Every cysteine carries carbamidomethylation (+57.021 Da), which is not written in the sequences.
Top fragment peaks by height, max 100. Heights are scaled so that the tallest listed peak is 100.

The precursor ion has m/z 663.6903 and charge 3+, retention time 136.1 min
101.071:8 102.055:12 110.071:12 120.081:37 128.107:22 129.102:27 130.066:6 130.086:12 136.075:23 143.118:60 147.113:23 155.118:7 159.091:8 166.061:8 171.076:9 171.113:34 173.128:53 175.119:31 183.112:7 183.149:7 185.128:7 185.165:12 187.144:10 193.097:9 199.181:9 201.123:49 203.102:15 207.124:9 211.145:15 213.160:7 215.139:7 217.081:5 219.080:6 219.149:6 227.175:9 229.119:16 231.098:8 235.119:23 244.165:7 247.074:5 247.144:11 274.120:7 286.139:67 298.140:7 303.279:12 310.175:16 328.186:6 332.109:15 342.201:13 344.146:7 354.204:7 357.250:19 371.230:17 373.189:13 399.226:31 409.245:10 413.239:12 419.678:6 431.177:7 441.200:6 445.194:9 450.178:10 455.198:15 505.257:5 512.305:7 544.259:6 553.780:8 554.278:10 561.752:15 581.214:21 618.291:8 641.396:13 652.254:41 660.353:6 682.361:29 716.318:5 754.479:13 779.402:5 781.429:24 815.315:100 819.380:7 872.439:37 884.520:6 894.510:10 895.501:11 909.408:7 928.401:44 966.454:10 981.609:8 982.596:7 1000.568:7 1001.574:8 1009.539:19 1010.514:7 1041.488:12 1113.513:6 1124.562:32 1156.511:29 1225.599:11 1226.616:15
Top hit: TEEFHGHAVNLLGNLPLK
Conf.: 0.90
Mass error: +0.6 ppm
Backbone bonds with an ion: 9 of 17
Neutral mass: 1988.049 Da
Peak annotations: imm. E at 102.055; imm. H at 110.071; imm. F at 120.081; y1-H2O at 129.102; y1-NH3 at 130.086; y1 at 147.113; a2 at 203.102; b2 at 231.098; y3 at 357.250; b7++ at 419.678; b8++ at 455.198; b10++ at 561.752; b11++ at 618.291; y6 at 641.396; y7 at 754.479; y9 at 981.609
Probably mixed in: VTDDLVCLVYK, charge 2, m/z 662.85; its peaks: b2 at 201.123; y2 at 310.175; y3 at 409.245; b4 at 431.177; b5 at 544.259; y5 at 682.361; y6 at 781.429; y7 at 894.510; y8 at 1009.539; y9 at 1124.562

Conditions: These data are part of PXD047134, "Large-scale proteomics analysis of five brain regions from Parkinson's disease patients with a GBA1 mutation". Organism: Homo sapiens. The sample: material: brain tissue; clinical group: control. The proteins underwent trypsin digestion. Instrument: Q Exactive HF, HCD.